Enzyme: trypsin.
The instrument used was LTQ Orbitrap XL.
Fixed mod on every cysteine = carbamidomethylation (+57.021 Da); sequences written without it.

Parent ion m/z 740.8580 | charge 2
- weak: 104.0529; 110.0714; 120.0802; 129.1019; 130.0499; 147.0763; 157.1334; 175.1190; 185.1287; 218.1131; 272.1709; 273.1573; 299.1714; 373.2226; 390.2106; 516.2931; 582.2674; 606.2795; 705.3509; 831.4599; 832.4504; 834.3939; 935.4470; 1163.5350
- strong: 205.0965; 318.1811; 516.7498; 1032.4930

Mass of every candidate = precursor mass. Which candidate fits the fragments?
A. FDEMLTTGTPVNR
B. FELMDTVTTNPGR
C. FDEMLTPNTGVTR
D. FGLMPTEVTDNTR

D; FGLMPTEVTDNTR. Count of matched b and y ions: 1 for A, 1 for B, 1 for C and 12 for D.

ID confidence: firm
Peaks accounted for: 175.1190 y(1) +R, 390.2106 y(3) +NT, 606.2795 y(5) +TD, 705.3509 y(6) +V, 834.3939 y(7) +E, 935.4470 y(8) +T, 1032.4930 y(9) +P, 516.7498 y(9) 2+, 1163.5350 y(10) +M, 582.2674 y(10) 2+, 205.0965 b(2) +FG, 318.1811 b(3) +L, 104.0529 imm M, 120.0802 imm F